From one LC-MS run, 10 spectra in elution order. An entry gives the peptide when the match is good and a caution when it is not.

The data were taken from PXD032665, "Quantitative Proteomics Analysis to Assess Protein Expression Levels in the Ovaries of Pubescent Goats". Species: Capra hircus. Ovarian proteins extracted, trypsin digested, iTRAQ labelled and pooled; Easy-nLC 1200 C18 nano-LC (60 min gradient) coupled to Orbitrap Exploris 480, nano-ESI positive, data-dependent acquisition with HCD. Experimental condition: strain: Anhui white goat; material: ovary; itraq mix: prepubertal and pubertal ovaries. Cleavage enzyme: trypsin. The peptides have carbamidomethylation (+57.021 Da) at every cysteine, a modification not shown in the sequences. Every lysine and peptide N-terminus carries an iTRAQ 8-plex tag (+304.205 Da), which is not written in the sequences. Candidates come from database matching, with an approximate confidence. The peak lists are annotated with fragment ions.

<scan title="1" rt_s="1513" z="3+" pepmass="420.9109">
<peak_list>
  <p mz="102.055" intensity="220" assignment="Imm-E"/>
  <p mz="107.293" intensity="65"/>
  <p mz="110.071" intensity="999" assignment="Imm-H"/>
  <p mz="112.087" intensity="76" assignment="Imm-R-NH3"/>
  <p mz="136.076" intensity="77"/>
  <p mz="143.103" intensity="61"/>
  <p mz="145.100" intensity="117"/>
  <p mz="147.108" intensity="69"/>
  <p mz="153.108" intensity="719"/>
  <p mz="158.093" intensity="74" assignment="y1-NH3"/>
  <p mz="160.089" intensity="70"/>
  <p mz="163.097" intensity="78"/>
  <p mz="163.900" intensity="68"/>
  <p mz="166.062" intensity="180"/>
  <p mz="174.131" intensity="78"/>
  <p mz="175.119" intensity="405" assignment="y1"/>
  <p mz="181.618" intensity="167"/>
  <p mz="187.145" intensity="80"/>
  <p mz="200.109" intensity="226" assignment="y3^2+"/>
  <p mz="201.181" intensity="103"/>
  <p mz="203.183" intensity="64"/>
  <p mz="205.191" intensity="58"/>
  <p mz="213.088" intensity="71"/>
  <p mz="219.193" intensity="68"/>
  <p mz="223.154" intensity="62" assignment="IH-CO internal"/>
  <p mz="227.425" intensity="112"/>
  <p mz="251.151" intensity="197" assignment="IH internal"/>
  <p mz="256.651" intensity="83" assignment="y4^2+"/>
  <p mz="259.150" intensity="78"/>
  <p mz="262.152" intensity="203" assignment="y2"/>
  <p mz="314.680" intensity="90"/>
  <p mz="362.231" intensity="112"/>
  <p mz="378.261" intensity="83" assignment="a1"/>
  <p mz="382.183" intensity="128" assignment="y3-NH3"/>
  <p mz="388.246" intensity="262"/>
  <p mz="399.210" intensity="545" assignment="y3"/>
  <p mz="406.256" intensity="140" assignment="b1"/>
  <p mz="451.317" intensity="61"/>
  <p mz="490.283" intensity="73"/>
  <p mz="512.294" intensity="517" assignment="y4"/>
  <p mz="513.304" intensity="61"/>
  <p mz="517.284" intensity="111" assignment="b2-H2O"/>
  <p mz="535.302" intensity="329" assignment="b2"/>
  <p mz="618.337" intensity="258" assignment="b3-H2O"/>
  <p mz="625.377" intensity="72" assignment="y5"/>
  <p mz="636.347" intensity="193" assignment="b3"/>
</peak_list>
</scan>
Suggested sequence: TETIIHSR - 0.95
Modifications: only the fixed ones
Chemical formula: C47[13C]7H93N16[15N]O17
Precursor mass error: -2.5 ppm
Cleavages seen: 7 of 7
Species: Capra hircus
Residues whose order the peaks leave open: none

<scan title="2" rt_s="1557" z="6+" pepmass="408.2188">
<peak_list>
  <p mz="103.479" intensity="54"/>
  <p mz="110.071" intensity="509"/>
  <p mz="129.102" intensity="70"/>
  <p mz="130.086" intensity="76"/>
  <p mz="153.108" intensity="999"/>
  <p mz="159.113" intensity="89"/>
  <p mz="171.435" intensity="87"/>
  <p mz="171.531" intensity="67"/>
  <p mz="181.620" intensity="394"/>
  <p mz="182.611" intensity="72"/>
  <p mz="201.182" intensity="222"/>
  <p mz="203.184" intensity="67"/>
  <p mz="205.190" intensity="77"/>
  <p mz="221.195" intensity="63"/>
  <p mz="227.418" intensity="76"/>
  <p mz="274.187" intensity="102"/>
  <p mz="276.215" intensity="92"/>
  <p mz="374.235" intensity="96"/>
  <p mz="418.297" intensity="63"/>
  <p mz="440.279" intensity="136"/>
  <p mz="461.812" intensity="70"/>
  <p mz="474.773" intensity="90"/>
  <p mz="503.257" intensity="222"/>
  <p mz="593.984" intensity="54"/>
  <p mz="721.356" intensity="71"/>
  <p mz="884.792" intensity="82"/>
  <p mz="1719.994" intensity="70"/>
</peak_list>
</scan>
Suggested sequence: no reliable match

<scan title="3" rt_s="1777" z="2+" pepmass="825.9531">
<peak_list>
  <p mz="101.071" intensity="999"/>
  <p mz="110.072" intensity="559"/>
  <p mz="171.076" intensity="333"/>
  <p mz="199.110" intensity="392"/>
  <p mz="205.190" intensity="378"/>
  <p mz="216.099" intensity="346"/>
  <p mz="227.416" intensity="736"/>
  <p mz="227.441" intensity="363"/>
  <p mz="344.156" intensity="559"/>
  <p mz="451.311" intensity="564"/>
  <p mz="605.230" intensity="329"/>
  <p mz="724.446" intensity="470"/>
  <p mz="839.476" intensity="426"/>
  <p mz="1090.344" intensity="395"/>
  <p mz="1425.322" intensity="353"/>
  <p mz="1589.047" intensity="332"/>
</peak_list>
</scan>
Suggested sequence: unassigned

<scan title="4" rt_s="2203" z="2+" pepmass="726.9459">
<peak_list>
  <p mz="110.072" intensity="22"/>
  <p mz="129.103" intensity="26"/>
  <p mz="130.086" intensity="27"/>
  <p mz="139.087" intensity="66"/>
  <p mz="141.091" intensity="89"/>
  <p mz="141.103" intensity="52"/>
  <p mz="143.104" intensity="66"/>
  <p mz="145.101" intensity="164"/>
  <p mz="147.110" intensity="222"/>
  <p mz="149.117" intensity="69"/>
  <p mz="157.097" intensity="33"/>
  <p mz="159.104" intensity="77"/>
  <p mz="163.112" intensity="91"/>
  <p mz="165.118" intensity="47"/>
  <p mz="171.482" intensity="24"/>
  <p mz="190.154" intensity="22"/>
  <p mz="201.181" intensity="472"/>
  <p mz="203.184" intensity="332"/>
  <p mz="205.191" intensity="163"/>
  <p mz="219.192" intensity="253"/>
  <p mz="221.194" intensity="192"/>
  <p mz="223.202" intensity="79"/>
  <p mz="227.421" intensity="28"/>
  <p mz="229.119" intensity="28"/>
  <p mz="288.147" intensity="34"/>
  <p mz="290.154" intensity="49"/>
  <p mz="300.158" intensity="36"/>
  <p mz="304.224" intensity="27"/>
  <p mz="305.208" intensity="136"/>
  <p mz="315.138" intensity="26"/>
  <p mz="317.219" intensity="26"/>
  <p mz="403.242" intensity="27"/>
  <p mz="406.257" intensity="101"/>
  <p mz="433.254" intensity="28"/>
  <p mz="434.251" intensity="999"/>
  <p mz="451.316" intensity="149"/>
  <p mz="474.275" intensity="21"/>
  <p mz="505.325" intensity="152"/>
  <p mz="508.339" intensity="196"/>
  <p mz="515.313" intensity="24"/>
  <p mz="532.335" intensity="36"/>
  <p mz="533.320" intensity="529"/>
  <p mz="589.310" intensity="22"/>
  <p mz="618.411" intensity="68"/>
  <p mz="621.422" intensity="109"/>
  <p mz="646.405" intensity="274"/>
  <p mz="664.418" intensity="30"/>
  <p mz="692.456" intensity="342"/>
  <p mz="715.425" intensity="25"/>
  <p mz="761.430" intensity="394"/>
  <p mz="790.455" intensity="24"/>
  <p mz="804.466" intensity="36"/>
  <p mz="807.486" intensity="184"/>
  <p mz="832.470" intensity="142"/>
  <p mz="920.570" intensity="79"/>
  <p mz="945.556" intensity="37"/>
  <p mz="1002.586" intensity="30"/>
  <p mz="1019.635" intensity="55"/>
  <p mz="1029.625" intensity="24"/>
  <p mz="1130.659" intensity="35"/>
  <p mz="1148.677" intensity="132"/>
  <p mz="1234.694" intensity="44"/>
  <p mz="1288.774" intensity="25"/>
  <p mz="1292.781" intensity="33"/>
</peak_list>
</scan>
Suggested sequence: no confident match

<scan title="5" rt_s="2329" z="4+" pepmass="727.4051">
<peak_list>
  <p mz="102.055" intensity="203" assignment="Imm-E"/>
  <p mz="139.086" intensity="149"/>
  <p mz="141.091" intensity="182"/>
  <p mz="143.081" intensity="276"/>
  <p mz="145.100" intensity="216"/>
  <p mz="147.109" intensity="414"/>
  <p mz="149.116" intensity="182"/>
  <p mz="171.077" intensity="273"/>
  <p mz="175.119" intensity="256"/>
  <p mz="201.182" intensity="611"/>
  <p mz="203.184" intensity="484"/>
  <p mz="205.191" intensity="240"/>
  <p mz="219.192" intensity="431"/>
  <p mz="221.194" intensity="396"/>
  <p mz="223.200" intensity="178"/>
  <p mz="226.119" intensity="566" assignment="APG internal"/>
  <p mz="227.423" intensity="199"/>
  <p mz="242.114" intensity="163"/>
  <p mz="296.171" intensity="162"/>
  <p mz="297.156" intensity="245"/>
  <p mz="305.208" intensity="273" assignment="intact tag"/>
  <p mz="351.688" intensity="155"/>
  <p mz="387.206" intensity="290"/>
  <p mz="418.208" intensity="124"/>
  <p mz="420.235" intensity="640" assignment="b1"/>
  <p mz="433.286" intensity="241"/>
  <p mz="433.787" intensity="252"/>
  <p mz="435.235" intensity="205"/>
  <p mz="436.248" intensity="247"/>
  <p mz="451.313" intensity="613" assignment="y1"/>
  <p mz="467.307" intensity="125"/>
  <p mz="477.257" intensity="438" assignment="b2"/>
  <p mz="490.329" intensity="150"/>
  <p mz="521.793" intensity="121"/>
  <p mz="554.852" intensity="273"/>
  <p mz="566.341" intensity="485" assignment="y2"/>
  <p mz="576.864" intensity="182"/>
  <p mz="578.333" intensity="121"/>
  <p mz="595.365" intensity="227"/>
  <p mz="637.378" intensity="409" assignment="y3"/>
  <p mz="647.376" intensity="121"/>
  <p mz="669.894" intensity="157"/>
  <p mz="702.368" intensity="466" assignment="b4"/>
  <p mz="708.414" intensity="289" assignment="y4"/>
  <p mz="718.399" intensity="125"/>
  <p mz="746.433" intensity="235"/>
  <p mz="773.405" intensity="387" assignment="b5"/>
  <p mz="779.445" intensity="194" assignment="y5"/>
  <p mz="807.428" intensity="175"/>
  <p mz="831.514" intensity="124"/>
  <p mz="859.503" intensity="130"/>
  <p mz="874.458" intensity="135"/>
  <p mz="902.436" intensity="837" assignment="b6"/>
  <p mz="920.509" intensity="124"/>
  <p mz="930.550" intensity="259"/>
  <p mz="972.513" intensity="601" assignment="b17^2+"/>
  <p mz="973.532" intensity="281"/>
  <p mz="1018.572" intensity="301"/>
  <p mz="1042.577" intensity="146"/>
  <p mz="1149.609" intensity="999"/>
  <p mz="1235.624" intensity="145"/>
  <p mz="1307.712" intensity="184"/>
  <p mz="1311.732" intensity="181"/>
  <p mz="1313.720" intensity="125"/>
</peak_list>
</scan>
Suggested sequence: DGPQAEPQAPGRPPALGLAAAADK - 0.90
Modifications: only the fixed ones
Chemical formula: C113[13C]14H208N36[15N]2O39
Precursor mass error: +1.4 ppm
Cleavages seen: 11 of 23
Species: Capra hircus
Residues whose order the peaks leave open: P3-Q4, P7-G17, L18-A19

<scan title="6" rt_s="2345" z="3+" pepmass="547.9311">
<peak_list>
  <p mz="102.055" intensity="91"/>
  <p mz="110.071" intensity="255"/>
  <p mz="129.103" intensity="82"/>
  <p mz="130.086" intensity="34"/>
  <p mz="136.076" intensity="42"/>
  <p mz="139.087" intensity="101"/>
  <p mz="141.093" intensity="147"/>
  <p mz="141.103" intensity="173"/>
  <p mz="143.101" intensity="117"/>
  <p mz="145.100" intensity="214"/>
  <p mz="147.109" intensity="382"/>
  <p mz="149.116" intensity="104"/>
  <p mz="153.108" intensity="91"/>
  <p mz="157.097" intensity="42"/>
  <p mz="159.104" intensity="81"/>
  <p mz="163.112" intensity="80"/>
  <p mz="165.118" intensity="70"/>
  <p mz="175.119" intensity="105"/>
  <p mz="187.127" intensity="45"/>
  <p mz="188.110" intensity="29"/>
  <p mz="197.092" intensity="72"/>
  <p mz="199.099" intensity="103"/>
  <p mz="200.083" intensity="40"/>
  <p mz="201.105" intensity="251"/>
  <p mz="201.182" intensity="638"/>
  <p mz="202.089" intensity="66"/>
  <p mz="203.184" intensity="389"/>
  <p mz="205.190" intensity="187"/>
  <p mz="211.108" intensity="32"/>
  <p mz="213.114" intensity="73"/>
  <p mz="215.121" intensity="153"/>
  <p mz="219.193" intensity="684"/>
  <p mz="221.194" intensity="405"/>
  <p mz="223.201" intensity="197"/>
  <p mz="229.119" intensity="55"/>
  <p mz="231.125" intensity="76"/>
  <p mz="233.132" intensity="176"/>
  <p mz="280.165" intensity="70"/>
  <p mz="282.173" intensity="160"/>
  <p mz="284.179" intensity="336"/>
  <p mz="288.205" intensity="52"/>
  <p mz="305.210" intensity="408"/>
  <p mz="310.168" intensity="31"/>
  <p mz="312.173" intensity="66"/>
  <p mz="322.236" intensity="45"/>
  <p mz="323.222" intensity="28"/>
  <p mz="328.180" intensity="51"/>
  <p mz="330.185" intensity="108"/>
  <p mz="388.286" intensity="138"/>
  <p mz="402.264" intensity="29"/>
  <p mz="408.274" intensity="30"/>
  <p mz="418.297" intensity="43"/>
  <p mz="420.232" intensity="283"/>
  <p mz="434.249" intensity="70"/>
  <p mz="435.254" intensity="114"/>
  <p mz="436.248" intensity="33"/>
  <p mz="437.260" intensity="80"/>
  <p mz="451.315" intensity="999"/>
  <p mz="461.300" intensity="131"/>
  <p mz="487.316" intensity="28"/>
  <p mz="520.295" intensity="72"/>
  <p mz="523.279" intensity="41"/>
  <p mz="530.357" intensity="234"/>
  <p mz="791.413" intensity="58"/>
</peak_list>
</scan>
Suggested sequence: unidentified

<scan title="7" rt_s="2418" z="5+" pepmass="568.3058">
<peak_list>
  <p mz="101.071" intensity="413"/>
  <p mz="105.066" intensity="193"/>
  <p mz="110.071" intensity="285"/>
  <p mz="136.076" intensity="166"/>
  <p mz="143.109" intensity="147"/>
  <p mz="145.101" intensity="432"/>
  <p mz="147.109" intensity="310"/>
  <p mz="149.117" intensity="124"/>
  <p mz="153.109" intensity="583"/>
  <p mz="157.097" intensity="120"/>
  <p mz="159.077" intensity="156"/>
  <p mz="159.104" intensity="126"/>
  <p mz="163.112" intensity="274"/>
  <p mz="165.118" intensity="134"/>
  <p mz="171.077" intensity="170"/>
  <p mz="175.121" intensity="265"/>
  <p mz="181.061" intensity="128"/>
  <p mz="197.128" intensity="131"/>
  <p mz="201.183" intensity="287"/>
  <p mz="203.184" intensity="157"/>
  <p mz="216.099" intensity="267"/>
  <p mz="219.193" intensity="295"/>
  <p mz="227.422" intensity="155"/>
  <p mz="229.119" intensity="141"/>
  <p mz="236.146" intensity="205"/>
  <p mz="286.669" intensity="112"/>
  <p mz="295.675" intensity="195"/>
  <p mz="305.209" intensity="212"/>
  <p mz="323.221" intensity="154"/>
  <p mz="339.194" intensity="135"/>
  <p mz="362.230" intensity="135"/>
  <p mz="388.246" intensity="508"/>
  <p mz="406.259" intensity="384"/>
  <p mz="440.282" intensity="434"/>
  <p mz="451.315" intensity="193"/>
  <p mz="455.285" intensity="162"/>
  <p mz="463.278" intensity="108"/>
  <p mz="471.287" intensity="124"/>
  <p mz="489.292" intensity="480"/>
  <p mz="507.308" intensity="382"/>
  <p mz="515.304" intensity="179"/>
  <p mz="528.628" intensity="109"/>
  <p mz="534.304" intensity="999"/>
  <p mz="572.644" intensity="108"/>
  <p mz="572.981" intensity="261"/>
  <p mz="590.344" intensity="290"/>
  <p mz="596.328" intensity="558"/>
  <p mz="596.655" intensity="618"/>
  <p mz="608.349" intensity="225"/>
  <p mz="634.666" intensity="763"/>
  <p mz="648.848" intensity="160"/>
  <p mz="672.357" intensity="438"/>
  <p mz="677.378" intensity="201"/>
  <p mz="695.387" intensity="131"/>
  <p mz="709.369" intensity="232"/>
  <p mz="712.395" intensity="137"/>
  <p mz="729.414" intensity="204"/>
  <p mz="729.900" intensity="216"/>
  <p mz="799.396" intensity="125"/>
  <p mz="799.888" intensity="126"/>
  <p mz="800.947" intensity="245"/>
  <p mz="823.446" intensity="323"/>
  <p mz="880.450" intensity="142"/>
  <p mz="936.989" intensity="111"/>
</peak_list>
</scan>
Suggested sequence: unidentified

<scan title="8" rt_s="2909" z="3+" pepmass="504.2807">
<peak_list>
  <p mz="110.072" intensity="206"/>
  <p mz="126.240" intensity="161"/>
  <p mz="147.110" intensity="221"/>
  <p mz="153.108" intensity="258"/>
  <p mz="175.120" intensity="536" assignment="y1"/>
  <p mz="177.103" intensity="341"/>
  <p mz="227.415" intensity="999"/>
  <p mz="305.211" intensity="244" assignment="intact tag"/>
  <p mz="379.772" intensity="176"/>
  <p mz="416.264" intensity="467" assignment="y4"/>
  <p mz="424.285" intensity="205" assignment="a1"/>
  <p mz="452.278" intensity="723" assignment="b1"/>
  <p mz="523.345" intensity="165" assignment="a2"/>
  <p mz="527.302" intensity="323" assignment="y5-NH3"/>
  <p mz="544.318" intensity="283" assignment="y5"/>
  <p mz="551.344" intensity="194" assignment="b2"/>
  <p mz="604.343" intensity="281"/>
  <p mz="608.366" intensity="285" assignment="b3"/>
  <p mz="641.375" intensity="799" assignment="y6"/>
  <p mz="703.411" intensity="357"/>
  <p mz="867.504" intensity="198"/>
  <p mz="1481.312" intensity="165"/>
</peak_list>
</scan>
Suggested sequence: FVGFDPQGALR - 0.98
Modifications: only the fixed ones
Chemical formula: C63[13C]7H107N18[15N]O18
Precursor mass error: -2.9 ppm
Cleavages seen: 7 of 10
Species: Capra hircus
Residues whose order the peaks leave open: F4-D5, G8-L10

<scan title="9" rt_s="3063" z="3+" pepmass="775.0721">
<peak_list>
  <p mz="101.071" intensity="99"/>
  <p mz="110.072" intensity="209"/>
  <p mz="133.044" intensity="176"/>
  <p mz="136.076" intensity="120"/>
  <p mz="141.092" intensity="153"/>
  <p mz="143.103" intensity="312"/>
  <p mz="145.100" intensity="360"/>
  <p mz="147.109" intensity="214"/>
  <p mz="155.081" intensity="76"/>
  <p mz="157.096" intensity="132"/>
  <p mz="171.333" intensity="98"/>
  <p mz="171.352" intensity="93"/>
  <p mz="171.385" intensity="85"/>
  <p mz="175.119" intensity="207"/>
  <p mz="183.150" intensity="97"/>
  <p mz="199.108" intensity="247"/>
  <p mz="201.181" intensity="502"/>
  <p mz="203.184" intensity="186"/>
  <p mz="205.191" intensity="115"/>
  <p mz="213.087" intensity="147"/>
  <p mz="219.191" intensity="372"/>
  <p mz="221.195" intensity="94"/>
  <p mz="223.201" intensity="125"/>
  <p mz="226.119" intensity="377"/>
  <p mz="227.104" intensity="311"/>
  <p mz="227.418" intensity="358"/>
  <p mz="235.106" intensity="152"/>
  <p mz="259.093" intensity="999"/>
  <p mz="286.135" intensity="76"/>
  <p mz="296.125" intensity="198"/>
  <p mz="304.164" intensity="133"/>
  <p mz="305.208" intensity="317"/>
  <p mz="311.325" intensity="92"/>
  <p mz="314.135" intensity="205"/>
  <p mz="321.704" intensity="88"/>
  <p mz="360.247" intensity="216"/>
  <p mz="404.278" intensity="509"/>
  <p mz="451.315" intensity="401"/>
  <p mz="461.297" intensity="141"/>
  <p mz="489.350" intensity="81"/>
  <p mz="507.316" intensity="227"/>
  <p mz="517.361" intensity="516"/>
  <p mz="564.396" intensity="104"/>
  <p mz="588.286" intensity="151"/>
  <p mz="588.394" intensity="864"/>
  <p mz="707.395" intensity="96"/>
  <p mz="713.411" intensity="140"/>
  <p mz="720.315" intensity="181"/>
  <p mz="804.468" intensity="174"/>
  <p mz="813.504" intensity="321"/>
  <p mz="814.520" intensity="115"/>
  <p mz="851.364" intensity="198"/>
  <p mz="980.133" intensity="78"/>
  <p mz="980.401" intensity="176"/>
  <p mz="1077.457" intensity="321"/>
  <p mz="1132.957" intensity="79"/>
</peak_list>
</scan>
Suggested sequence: no confident match

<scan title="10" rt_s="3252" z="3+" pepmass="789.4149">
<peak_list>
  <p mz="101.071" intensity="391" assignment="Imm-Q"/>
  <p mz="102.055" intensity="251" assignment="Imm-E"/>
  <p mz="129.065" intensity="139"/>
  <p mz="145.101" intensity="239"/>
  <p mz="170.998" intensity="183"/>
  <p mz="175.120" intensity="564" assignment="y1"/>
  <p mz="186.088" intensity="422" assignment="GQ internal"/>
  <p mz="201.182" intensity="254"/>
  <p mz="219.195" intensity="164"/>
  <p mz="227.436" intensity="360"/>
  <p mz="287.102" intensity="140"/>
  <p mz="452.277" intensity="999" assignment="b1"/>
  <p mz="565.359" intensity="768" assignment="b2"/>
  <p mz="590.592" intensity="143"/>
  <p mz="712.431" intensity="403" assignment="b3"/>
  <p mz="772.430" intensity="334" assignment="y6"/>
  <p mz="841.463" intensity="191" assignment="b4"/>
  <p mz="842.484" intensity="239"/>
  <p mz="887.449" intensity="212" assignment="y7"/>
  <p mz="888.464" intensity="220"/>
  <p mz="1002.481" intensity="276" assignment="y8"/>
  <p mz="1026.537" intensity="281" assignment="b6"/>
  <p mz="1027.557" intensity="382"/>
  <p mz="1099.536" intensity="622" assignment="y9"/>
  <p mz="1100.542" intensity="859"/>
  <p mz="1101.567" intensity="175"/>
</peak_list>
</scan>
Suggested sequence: FIFEGQIQPDDQENLLR - 0.99
Modifications: only the fixed ones
Chemical formula: C99[13C]7H164N27[15N]O33
Precursor mass error: +0.3 ppm
Cleavages seen: 10 of 16
Residues whose order the peaks leave open: G5-Q6, I7-Q8, Q12-L16